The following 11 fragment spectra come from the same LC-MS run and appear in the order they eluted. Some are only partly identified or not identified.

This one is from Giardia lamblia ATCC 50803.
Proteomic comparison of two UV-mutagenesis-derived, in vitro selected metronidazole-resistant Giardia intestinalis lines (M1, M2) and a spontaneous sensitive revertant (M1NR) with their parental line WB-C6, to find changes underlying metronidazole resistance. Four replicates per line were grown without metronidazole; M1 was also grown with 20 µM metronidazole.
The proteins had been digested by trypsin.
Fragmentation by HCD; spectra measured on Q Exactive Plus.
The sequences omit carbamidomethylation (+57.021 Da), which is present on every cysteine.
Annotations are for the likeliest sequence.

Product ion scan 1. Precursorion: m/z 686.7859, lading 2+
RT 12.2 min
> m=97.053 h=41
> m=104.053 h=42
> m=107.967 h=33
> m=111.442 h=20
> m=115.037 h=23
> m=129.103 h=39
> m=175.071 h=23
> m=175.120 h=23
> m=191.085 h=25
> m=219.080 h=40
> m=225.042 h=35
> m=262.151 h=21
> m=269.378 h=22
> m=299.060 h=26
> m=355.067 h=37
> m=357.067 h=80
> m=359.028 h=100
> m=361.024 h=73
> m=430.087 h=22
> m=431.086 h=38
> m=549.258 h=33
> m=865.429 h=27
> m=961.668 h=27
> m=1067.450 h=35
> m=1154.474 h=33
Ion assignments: 104.053 (imm M), 175.120 (y1), 191.085 (a2), 219.080 (b2), 262.151 (y2), 549.258 (y5), 1067.450 (y10), 1154.474 (y11)
Putative peptide: MSSSDSTQASESR
Match probability: 85%
Monoisotopic mass: 1371.5572 Da; Precursor error: +0.0 ppm; Matched intensity: 27%; Measured neutral mass: 1371.557 Da

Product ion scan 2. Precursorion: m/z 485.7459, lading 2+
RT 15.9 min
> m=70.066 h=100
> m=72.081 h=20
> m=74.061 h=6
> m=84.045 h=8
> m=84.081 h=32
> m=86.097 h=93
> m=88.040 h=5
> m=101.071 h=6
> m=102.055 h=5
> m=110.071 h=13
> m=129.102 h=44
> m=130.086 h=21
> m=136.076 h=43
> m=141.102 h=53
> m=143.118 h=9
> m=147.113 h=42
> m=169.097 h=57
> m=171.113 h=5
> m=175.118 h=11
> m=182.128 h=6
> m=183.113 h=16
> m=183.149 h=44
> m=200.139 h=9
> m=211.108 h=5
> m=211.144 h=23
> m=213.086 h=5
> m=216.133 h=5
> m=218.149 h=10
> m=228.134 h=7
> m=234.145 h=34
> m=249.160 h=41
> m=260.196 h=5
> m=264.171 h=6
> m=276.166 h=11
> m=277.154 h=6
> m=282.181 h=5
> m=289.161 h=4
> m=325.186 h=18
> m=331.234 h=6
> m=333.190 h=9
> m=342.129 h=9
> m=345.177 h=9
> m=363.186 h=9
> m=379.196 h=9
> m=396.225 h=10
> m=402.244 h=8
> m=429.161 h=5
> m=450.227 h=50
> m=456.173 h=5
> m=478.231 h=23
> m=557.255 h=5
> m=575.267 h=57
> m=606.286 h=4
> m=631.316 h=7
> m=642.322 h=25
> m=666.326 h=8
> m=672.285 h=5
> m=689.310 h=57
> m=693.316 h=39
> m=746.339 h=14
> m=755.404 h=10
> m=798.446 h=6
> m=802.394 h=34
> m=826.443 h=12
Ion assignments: 70.066 (imm P), 84.045 (imm E-H2O), 84.081 (imm K-NH3), 86.097 (imm L/I), 88.040 (imm D), 102.055 (imm E), 129.102 (y1-H2O), 130.086 (y1-NH3), 141.102 (a2), 147.113 (y1), 169.097 (b2), 183.149 (PI-CO internal), 200.139 (IN-CO internal), 211.144 (PI internal), 213.086 (PD internal), 216.133 (y2-H2O), 228.134 (IN internal), 234.145 (y2), 264.171 (b3-H2O), 282.181 (b3), 325.186 (PIN internal), 342.129 (PDE internal), 345.177 (y3-H2O), 363.186 (y3), 379.196 (b4-NH3), 396.225 (b4), 429.161 (PDES internal), 450.227 (y8 2+), 456.173 (NPDE internal), 557.255 (y5-H2O), 575.267 (y5), 672.285 (y6-NH3), 689.310 (y6), 802.394 (y7)
Putative peptide: APINPDESK
Match probability: 99%
Monoisotopic mass: 969.4767 Da; Precursor error: +0.5 ppm; Matched intensity: 69%; Measured neutral mass: 969.477 Da; Termini: one end was not made by the enzyme

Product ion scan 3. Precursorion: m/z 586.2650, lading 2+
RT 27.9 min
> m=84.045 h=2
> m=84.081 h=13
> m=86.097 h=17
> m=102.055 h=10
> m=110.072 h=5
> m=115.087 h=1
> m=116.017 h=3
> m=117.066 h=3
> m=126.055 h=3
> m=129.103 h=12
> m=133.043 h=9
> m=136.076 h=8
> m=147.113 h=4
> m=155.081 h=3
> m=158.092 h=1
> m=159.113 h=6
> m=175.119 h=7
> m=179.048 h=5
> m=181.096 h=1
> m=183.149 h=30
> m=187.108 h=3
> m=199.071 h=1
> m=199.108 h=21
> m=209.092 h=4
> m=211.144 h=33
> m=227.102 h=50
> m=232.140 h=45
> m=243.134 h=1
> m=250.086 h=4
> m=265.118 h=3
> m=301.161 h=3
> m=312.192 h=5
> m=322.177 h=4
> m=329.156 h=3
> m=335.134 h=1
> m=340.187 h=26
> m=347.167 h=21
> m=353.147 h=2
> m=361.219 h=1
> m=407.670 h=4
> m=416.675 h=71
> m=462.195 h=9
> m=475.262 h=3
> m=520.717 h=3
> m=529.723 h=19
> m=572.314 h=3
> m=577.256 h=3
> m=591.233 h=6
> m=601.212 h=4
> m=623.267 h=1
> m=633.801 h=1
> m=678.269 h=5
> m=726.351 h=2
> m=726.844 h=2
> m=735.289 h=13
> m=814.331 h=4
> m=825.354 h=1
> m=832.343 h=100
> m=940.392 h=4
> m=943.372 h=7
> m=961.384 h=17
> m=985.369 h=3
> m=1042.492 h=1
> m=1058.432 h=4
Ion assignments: 84.045 (imm E-H2O), 86.097 (imm L/I), 102.055 (imm E), 155.081 (PG internal), 158.092 (y1-NH3), 175.119 (y1), 183.149 (a2), 199.108 (PE-CO internal), 209.092 (PE-H2O internal), 211.144 (b2), 227.102 (PE internal), 232.140 (y2), 312.192 (a3), 322.177 (b3-H2O), 329.156 (y3-H2O), 340.187 (b3), 347.167 (y3), 407.670 (y8-H2O 2+), 416.675 (y8 2+), 462.195 (y4), 520.717 (y10-H2O 2+), 529.723 (y10 2+), 577.256 (precursor-H2O 2+), 591.233 (y5), 601.212 (PGSEDN[+0.9840] internal), 678.269 (y6), 735.289 (y7), 814.331 (y8-H2O), 825.354 (b8), 832.343 (y8), 940.392 (b9), 943.372 (y9-H2O), 961.384 (y9), 1058.432 (y10)
Putative peptide: LPEPGSEDN[+0.9840]GR
Match probability: 99%
Monoisotopic mass: 1170.5153 Da; Precursor error: +0.1 ppm; Matched intensity: 83%; Measured neutral mass: 1170.515 Da

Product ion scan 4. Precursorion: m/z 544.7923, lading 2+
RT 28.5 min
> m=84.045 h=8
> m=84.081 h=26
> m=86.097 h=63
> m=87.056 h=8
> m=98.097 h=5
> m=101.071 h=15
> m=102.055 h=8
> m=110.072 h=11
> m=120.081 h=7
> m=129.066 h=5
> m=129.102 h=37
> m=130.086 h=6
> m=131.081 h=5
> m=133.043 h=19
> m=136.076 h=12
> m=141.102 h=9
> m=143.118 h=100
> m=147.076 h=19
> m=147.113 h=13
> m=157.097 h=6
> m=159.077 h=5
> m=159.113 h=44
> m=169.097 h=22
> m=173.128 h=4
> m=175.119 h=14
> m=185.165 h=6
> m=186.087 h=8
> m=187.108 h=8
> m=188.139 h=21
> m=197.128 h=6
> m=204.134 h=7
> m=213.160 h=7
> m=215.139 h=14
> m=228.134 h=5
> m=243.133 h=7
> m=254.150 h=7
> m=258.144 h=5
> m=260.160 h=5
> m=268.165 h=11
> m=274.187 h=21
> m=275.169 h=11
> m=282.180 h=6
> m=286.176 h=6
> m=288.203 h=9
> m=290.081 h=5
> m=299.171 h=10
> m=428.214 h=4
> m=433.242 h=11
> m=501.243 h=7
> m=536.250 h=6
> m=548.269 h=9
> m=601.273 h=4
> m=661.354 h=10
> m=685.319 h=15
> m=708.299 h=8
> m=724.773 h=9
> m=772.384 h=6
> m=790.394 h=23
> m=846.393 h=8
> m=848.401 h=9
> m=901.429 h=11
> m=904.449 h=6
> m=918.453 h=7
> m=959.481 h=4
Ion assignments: 84.081 (imm K-NH3), 86.097 (imm L/I), 87.056 (imm N), 175.119 (y1), 274.187 (y2), 846.393 (y7), 959.481 (y8)
Putative peptide: KINDLDDVR at M+1
Match probability: 70%
Measured neutral mass: 1087.570 Da (M+1 peak)

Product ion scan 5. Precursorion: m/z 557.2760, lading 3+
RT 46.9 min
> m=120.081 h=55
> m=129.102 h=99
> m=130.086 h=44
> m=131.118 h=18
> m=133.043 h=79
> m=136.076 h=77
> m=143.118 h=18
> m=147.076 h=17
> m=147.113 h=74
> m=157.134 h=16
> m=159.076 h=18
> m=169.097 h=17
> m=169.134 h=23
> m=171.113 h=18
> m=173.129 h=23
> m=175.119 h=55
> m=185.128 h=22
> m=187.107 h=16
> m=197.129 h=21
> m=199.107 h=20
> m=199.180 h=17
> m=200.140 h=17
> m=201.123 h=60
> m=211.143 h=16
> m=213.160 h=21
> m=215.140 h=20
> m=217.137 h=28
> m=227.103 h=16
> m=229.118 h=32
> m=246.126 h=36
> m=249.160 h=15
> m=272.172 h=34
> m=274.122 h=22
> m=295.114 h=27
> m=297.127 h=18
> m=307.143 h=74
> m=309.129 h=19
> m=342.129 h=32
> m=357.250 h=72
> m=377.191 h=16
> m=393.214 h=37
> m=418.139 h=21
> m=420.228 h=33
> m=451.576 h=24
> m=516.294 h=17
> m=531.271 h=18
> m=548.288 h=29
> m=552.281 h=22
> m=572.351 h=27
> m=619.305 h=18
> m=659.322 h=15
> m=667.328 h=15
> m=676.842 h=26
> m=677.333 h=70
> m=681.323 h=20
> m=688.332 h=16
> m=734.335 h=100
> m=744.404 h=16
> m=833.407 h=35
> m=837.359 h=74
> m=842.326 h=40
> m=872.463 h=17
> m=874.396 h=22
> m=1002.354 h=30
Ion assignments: 129.102 (y1-H2O), 130.086 (y1-NH3), 136.076 (imm Y), 147.113 (y1), 200.140 (b2), 552.281 (y4), 681.323 (y5), 688.332 (b6), 874.396 (b8)
Putative peptide: KAVEEMADLEYNQK at M+2
Match probability: 70%
Measured neutral mass: 1668.806 Da (M+2 peak)

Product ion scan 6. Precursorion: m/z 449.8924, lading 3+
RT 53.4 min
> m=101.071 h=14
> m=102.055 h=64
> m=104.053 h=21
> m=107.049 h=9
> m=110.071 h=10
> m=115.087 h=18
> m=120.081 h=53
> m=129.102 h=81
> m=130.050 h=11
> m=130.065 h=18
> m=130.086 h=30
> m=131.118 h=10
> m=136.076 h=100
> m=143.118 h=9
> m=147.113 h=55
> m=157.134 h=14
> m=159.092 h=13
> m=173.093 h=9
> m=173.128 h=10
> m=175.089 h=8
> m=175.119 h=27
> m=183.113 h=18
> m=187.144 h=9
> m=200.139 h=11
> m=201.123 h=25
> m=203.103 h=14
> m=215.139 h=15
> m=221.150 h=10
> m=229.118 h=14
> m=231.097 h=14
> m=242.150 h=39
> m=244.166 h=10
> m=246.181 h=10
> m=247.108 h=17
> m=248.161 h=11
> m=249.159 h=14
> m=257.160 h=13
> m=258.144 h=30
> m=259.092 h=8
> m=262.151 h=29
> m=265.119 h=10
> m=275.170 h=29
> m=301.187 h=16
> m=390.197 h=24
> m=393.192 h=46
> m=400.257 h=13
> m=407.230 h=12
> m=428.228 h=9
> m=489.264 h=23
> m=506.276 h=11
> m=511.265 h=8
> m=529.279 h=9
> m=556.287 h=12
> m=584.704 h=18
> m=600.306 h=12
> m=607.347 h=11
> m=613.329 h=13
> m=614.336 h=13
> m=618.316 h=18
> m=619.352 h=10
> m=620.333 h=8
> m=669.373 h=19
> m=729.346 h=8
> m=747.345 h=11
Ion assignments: 101.071 (imm Q), 102.055 (imm E), 129.102 (y1-H2O), 130.086 (y1-NH3), 147.113 (y1), 159.092 (imm W), 242.150 (b2), 257.160 (y2-H2O), 258.144 (y2-NH3), 275.170 (y2), 390.197 (y3), 428.228 (b3), 489.264 (y4), 511.265 (b4-H2O), 529.279 (b4), 600.306 (b5), 618.316 (y5), 729.346 (b6), 747.345 (y6)
Putative peptide: LQWTAEEVDQK at M+1
Match probability: 99%
Monoisotopic mass: 1345.6514 Da; Matched intensity: 39%; Measured neutral mass: 1346.655 Da (M+1 peak)

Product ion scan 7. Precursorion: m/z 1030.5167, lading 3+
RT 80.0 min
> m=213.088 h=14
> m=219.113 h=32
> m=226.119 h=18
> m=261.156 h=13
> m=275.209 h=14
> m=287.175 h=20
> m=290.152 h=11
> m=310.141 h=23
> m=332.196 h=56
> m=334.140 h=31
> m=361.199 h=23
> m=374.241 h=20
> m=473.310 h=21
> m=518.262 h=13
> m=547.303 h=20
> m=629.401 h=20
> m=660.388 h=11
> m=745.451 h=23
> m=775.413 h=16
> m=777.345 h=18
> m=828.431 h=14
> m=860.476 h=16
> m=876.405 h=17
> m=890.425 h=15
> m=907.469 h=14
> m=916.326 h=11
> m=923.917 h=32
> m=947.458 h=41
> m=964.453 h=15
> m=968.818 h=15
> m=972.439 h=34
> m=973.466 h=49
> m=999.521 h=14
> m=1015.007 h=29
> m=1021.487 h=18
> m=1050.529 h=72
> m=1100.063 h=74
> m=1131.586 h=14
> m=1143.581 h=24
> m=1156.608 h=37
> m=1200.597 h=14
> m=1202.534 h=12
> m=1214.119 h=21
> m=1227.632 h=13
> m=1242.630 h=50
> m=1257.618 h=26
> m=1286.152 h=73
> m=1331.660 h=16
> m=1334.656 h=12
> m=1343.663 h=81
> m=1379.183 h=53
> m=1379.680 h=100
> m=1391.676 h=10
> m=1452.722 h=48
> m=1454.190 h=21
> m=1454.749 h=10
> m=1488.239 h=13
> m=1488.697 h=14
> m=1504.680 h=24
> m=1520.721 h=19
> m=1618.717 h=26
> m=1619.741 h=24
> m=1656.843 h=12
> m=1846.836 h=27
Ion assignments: 219.113 (AF internal), 275.209 (y2), 290.152 (AFA internal), 332.196 (b3), 334.140 (FAD internal), 518.262 (b5), 745.451 (y6), 777.345 (b8), 860.476 (y7), 890.425 (b9), 968.818 (y27 3+), 1015.007 (y18 2+), 1050.529 (y19 2+), 1100.063 (y20 2+), 1131.586 (y10), 1156.608 (y21 2+), 1214.119 (y22 2+), 1242.630 (y23 2+), 1286.152 (y24 2+), 1331.660 (y12), 1334.656 (y25-H2O 2+), 1343.663 (y25 2+), 1379.183 (y26 2+), 1379.680 (y26 2+ iso1), 1452.722 (y27 2+), 1488.239 (y28 2+), 1656.843 (y15)
Putative peptide: LAFADSGDIVASERPVEAEVGDDEEVLKK at M+1
Match probability: 99%
Monoisotopic mass: 3087.5248 Da; Matched intensity: 56%; Measured neutral mass: 3088.528 Da (M+1 peak)

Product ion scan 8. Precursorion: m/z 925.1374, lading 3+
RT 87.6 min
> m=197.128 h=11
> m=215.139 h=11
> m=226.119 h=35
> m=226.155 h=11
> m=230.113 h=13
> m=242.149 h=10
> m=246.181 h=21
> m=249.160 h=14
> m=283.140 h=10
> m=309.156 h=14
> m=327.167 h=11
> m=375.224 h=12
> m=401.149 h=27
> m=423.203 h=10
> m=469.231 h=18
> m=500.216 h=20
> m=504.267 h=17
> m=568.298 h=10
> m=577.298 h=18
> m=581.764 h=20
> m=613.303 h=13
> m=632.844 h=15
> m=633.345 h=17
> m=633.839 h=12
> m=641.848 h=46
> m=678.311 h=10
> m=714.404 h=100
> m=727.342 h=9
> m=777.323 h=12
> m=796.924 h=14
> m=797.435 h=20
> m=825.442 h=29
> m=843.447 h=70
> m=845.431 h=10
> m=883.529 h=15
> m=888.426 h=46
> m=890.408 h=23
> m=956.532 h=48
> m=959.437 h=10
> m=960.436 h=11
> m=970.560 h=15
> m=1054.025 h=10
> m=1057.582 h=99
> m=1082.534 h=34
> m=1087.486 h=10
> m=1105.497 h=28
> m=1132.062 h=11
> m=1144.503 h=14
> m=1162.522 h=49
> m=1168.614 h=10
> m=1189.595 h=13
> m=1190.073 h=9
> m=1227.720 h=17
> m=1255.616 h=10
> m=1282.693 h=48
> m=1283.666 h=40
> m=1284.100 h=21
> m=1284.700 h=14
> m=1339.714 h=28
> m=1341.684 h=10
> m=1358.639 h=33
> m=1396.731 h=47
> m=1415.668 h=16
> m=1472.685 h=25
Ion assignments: 197.128 (TI-H2O internal), 215.139 (TI internal), 226.119 (PQ internal), 230.113 (QT internal), 246.181 (y2), 283.140 (GPQ internal), 309.156 (PQT-H2O internal), 327.167 (PQT internal), 375.224 (y3), 401.149 (PGMD internal), 469.231 (EPIE internal), 500.216 (PGMDV internal), 504.267 (y4), 568.298 (PIEEV internal), 613.303 (b6), 632.844 (y11-H2O 2+), 633.345 (y11-H2O 2+ iso1), 641.848 (y11 2+), 714.404 (y6), 727.342 (b8), 825.442 (y7-H2O), 843.447 (y7), 890.408 (b9), 956.532 (y8), 959.437 (b10-H2O), 960.436 (b10-H2O iso1), 1057.582 (y9), 1087.486 (b11-H2O), 1105.497 (b11), 1144.503 (b12-H2O), 1162.522 (b12), 1168.614 (y10-NH3), 1282.693 (y11), 1339.714 (y12), 1396.731 (y13)
Putative peptide: IPGMDVGGYSQGP[+15.9949]VGGPQTIEPIEEVK at M+3
Match probability: 90%
Monoisotopic mass: 2769.3531 Da; Matched intensity: 66%; Measured neutral mass: 2772.390 Da (M+3 peak)

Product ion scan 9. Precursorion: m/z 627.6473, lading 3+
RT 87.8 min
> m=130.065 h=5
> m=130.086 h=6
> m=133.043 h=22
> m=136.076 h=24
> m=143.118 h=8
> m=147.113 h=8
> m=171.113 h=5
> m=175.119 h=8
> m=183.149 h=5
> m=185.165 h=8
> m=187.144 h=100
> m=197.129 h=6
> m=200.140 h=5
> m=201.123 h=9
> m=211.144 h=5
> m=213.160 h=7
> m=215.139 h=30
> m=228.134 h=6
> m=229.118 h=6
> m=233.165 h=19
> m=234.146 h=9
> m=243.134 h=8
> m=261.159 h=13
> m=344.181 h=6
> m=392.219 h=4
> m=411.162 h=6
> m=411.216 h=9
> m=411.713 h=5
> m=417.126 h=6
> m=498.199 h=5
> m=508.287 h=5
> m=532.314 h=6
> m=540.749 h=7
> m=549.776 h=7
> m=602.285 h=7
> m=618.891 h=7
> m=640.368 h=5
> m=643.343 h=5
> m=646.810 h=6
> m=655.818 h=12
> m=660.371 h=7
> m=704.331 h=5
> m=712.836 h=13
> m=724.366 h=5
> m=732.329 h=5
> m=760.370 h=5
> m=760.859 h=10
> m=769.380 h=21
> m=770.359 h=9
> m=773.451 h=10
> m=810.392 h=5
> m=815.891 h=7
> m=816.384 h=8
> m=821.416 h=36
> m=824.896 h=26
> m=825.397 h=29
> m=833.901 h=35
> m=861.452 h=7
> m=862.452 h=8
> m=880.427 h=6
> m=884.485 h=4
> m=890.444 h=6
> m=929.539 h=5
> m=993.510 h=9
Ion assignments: 130.086 (y1-NH3), 147.113 (y1), 187.144 (a2), 197.129 (b2-H2O), 200.140 (LN-CO internal), 201.123 (y4-NH3 2+), 215.139 (b2), 228.134 (LN internal), 234.146 (y2), 243.134 (LE internal), 344.181 (b3), 532.314 (y5), 643.343 (y6-NH3), 646.810 (y12-H2O 2+), 655.818 (y12 2+), 660.371 (y6), 704.331 (y13-NH3 2+), 712.836 (y13 2+), 760.370 (y14-H2O 2+), 769.380 (y14 2+), 773.451 (y7), 824.896 (y15-H2O 2+), 825.397 (y15-NH3 2+), 833.901 (y15 2+), 890.444 (y16 2+)
Putative peptide: TLELNPDSSIIQNLASK and a calcium ion in place of two protons (+37.947 Da), position not fixed by the fragments
Match probability: 90%
Measured neutral mass: 1879.920 Da

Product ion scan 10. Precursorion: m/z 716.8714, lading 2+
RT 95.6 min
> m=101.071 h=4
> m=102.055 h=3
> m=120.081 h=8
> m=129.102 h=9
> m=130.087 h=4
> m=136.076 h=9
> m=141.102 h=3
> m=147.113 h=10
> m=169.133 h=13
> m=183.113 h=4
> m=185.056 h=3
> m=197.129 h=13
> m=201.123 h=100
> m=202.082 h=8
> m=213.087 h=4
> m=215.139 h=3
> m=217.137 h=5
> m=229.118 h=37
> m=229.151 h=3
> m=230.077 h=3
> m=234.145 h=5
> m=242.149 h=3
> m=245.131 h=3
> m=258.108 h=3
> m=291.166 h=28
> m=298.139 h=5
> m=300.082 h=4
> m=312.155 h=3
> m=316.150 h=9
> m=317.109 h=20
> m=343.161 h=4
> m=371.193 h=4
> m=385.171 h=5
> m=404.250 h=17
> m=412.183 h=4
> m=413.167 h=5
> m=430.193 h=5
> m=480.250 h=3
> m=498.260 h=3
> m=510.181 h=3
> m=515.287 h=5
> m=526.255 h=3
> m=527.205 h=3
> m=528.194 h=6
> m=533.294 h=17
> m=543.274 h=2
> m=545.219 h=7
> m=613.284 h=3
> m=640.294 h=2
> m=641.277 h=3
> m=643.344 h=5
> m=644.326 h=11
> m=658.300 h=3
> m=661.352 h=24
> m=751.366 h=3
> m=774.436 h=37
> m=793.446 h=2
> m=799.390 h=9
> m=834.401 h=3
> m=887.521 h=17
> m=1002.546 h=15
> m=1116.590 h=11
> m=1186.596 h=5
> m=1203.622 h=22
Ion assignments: 101.071 (imm Q), 102.055 (imm E), 129.102 (y1-H2O), 130.087 (y1-NH3), 147.113 (y1), 201.123 (a2), 202.082 (SN internal), 229.118 (b2), 230.077 (ND internal), 234.145 (y2), 242.149 (LQ internal), 258.108 (QE internal), 291.166 (y3), 298.139 (b3-H2O), 316.150 (b3), 317.109 (SND internal), 343.161 (NDL internal), 371.193 (LQE internal), 404.250 (y4), 412.183 (b4-H2O), 413.167 (b4-NH3), 430.193 (b4), 515.287 (y5-H2O), 527.205 (b5-H2O), 528.194 (b5-NH3), 533.294 (y5), 545.219 (b5), 640.294 (b6-H2O), 641.277 (b6-NH3), 643.344 (y6-H2O), 644.326 (y6-NH3), 658.300 (b6), 661.352 (y6), 774.436 (y7), 887.521 (y8), 1002.546 (y9), 1116.590 (y10), 1186.596 (y11-NH3), 1203.622 (y11)
Putative peptide: DLSNDLLQELGSK at M+1
Match probability: 99%
Monoisotopic mass: 1430.7253 Da; Matched intensity: 80%; Measured neutral mass: 1431.728 Da (M+1 peak)

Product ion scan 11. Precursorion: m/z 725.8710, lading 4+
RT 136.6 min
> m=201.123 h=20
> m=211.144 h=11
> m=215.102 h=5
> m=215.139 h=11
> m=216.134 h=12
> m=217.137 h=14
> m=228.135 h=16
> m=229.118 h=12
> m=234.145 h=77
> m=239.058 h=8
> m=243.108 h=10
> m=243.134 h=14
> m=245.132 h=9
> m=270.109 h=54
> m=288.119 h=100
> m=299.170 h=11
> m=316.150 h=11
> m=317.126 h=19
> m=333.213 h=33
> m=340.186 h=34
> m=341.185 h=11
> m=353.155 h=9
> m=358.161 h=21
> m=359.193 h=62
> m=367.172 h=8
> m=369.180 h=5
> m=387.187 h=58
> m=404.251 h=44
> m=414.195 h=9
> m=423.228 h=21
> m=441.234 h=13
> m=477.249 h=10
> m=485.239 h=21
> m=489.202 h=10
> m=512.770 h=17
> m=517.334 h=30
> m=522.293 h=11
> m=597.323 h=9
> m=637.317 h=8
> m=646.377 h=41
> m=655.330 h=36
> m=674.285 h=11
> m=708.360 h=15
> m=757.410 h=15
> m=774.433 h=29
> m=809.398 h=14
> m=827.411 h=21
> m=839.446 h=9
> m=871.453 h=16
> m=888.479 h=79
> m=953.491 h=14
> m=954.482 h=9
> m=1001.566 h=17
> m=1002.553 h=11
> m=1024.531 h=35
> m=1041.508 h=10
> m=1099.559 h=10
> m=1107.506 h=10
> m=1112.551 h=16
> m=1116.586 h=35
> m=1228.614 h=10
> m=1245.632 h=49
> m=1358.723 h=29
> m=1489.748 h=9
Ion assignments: 201.123 (TV internal), 211.144 (PI internal), 215.102 (DV internal), 215.139 (IE-CO internal), 216.134 (y2-H2O), 217.137 (ML-CO internal), 228.135 (LN internal), 229.118 (DI internal), 234.145 (y2), 243.108 (NQ internal), 243.134 (IE internal), 245.132 (ML internal), 270.109 (b3-H2O), 288.119 (b3), 299.170 (ALN internal), 316.150 (TDV internal), 317.126 (NAM internal), 333.213 (y3), 340.186 (PIE internal), 358.161 (LED internal), 359.193 (a4), 369.180 (b4-H2O), 387.187 (b4), 404.251 (y4), 414.195 (DALN internal), 441.234 (PIET internal), 485.239 (INQE internal), 489.202 (MLED internal), 517.334 (y5), 597.323 (b6), 646.377 (y6), 655.330 (PIETVD internal), 708.360 (b7-H2O), 757.410 (y7-NH3), 774.433 (y7), 809.398 (b8-H2O), 827.411 (b8), 871.453 (y8-NH3), 888.479 (y8), 1001.566 (y9), 1041.508 (b10), 1099.559 (y10-NH3), 1112.551 (b11), 1116.586 (y10), 1228.614 (y11-NH3), 1245.632 (y11), 1358.723 (y12), 1489.748 (y13)
Putative peptide: ATDVPIETVDALNAMLEDINQELAVSK at M+1
Match probability: 99%
Monoisotopic mass: 2898.4532 Da; Matched intensity: 86%; Measured neutral mass: 2899.455 Da (M+1 peak)